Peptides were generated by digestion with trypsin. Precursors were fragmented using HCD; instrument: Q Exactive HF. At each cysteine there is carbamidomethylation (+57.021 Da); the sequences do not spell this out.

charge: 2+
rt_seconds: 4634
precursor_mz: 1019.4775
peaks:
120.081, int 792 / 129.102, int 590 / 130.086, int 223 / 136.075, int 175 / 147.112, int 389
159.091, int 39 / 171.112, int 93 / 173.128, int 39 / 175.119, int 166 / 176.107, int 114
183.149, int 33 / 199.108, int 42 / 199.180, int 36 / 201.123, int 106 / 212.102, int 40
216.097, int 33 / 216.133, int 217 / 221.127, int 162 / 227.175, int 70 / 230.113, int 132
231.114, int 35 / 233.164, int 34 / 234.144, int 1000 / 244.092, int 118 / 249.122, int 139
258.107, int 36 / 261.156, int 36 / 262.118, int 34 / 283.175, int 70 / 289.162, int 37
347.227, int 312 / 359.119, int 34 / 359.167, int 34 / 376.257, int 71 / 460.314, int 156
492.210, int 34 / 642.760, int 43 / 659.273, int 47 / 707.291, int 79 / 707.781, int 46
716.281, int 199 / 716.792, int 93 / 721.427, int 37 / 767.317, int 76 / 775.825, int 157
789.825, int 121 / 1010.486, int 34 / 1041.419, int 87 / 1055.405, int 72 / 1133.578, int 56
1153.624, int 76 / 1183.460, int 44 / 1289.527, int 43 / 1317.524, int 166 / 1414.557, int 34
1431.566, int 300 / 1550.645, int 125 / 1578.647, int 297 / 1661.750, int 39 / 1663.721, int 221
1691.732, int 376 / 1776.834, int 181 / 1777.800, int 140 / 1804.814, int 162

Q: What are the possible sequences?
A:
1. FTQDDYDRFENFLISK [99%]

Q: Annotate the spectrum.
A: 120.081 is immonium F; 129.102 is y1-H2O; 130.086 is y1-NH3; 136.075 is immonium Y; 147.112 is y1; 173.128 is int(IS-CO); 199.180 is int(LI-CO); 201.123 is int(IS); 212.102 is int(TQ-H2O); 216.097 is int(QD-CO); 216.133 is y2-H2O; 221.127 is a2; 227.175 is int(LI); 230.113 is int(TQ); 231.114 is b2-H2O; 234.144 is y2; 244.092 is int(QD); 249.122 is b2; 262.118 is int(NF); 347.227 is y3; 359.119 is int(QDD); 359.167 is b3-H2O; 460.314 is y4; 492.210 is b4; 659.273 is b10^2; 707.291 is b11-H2O^2; 707.781 is b11-NH3^2; 716.281 is b11^2; 721.427 is y6; 789.825 is b12^2; 1010.486 is precursor-H2O^2; 1041.419 is b8; 1153.624 is y9; 1317.524 is b10; 1414.557 is b11-NH3; 1431.566 is b11; 1550.645 is a12; 1578.647 is b12; 1661.750 is y13; 1691.732 is b13; 1804.814 is b14